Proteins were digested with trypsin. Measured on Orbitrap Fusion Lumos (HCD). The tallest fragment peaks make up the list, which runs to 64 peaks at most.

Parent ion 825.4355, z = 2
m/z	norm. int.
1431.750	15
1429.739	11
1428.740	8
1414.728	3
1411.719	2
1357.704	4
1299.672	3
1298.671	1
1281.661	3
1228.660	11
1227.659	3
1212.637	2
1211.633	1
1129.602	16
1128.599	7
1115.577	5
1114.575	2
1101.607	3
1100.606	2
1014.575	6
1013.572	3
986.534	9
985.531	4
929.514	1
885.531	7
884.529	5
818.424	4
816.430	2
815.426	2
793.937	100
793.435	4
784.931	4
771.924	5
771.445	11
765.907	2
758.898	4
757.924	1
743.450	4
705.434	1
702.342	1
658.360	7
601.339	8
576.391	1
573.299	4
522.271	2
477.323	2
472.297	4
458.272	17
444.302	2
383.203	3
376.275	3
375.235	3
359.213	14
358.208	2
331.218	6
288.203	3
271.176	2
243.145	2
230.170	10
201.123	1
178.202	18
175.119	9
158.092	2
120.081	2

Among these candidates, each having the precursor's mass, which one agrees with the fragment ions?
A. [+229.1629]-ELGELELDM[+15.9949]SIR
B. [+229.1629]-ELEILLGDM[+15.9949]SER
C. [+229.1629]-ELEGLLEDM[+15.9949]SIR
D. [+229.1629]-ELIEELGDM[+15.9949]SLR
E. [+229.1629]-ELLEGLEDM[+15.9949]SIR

Best fit: C

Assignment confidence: firm
Annotated peaks:
- 175.119: y1
- 288.203: y2
- 375.235: y3
- 522.271: y4
- 359.213: b1
- 472.297: b2
- 601.339: b3
- 658.360: b4
- 771.445: b5
- 884.529: b6
- 1013.572: b7
- 1128.599: b8
- 158.092: y1-NH3
- 271.176: y2-NH3
- 358.208: y3-NH3
- 458.272: y4-CH4SO
- 573.299: y5-CH4SO
- 702.342: y6-CH4SO
- 815.426: y7-CH4SO
- 985.531: y9-CH4SO
- 1114.575: y10-CH4SO
- 1227.659: y11-CH4SO
- 1211.633: b9-CH4SO
- 1298.671: b10-CH4SO
- 331.218: a1
- 444.302: a2
- 743.450: a5
- 1100.606: a8
- 793.435: prec-CH4SO++
- 816.430: prec-H2O++
- 230.170: intact tag